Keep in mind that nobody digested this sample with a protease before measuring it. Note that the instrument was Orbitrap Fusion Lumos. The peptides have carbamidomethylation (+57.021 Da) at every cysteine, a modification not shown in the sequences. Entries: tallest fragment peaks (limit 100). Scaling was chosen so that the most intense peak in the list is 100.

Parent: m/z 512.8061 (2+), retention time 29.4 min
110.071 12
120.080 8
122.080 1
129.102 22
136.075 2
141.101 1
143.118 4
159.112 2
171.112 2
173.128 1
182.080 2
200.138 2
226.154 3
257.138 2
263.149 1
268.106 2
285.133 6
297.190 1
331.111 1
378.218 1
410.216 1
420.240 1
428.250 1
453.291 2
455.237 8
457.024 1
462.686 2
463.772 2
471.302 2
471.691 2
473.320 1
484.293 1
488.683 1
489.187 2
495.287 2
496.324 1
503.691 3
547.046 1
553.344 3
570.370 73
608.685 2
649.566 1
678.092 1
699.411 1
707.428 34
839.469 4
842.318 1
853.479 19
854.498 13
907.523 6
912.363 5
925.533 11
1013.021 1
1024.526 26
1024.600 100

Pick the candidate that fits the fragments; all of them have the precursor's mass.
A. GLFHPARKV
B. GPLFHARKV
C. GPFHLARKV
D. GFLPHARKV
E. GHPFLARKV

Answer: A
Matched b and y ions: 8 for A, 3 for B, 3 for C, 4 for D and 3 for E.

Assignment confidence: confident, 99%
Peaks accounted for: 110.071 (immonium H), 120.080 (immonium F), 143.118 (a2), 171.112 (b2), 257.138 (internal FH-CO), 285.133 (internal FH), 453.291 (internal PARK), 455.237 (b4), 473.320 (y4), 484.293 (y8 2+), 553.344 (y5-NH3), 570.370 (y5), 707.428 (y6), 854.498 (y7), 907.523 (b8), 1024.600 (precursor)